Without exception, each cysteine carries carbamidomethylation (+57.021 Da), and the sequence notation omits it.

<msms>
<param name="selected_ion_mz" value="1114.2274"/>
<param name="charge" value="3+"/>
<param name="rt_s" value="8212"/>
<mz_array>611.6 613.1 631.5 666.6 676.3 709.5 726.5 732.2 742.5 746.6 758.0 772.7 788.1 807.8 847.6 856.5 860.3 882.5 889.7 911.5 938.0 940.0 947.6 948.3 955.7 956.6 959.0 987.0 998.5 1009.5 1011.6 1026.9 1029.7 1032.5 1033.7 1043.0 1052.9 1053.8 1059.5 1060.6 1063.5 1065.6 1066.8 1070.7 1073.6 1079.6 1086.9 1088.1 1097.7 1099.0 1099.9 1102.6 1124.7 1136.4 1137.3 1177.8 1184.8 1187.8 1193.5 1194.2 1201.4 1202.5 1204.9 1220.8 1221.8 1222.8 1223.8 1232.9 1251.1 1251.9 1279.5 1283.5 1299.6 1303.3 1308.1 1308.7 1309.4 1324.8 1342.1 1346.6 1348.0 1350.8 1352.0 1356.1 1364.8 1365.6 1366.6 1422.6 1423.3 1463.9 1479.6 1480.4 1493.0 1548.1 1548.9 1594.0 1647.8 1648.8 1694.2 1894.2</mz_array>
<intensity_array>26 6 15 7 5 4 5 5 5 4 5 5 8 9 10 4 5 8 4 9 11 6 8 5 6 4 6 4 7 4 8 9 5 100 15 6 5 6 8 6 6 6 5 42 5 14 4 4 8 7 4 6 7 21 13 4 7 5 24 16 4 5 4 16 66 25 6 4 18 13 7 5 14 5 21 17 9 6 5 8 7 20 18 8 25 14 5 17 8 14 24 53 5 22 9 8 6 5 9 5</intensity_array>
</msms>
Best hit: FVK[+8.0142]DDLNDDFETSLTELEPLEK[+8.0142]DAYIVR[+10.0083] (confidence 99%)
Molecular formula: C130[13C]18H228N26[15N]8O52; Theoretical neutral mass: 3339.6609 Da; Precursor mass error: -0.1 ppm; Backbone bonds with an ion: 19 of 27; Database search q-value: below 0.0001
Assignments: {"1032.5": "y26+++", "1221.8": "y10", "1070.7": "b9", "611.6": "y10++", "1222.8": "y10 isotope", "1364.8": "y23++", "1479.6": "y25++", "1548.1": "y26++", "1136.4": "y19++", "1308.1": "y22++", "1350.8": "y11", "1251.1": "y21++", "1352.0": "y11 isotope", "1422.6": "y24++", "631.5": "y5", "1463.9": "y12", "847.6": "y14++", "1011.6": "y8", "947.6": "y16++", "1346.6": "b11", "882.5": "y7", "1124.7": "y9", "955.7": "b8", "1647.8": "b14", "1894.2": "y16", "726.5": "b6", "1648.8": "b14 isotope", "956.6": "b8 isotope", "746.6": "y6"}

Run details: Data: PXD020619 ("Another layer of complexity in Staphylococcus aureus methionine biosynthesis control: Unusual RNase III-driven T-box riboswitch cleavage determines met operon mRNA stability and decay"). Sampled organism(s): Staphylococcus aureus subsp. aureus str. Newman. enzyme=trypsin. Fragmentation = CID. Low-resolution MS/MS; allow 0.5 m/z on fragment masses.